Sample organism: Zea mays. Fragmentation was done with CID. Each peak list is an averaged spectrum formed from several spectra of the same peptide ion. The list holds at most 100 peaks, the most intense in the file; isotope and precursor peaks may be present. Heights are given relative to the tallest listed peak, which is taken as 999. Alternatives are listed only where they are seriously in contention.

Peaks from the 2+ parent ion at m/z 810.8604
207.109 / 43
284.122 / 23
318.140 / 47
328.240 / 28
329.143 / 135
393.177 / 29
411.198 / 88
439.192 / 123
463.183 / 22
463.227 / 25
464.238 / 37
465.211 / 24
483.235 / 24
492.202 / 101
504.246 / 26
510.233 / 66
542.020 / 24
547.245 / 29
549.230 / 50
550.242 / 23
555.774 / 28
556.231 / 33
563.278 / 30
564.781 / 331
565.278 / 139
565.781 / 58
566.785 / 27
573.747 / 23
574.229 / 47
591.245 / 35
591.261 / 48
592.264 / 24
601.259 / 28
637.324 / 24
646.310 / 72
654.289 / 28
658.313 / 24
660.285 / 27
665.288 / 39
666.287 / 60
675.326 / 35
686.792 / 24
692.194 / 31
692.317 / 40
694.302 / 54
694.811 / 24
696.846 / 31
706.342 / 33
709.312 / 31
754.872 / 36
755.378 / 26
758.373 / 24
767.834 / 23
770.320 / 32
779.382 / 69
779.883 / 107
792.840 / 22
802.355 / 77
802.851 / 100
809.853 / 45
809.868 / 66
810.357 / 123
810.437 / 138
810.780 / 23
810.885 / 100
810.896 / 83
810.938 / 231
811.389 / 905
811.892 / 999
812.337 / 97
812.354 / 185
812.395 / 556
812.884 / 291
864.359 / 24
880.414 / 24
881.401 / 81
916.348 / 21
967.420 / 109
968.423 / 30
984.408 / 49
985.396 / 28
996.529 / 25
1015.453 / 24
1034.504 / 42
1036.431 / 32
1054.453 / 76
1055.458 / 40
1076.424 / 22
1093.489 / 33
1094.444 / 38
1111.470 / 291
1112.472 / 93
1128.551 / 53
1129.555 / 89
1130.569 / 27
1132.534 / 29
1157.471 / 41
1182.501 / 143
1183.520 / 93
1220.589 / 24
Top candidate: SFGFAGSSTSTSNNEK
Estimated confidence: 0.99
Modified residues: none
Formula: C67H101N19O28
Fragment annotation: 504.246 -> y4 | 591.261 -> y5 | 692.317 -> y6 | 880.414 -> y8 | 967.420 -> y9 | 1054.453 -> y10 | 1111.470 -> y11 | 556.231 -> y11 2+ | 1182.501 -> y12 | 665.288 -> y13 2+ | 439.192 -> b4 | 510.233 -> b5 | 654.289 -> b7 | 574.229 -> y5-NH3 | 1036.431 -> y10-H2O | 1093.489 -> y11-H2O | 1094.444 -> y11-NH3 | 547.245 -> y11-H2O 2+ | 492.202 -> b5-H2O | 549.230 -> b6-H2O | 207.109 -> a2 | 411.198 -> a4 | 802.355 -> precursor-NH3 2+ | 550.242 -> b6-H2O 13C | 592.264 -> y5 13C | 802.851 -> precursor-NH3 2+ 13C | 968.423 -> y9 13C | 1055.458 -> y10 13C | 1112.472 -> y11 13C | 1183.520 -> y12 13C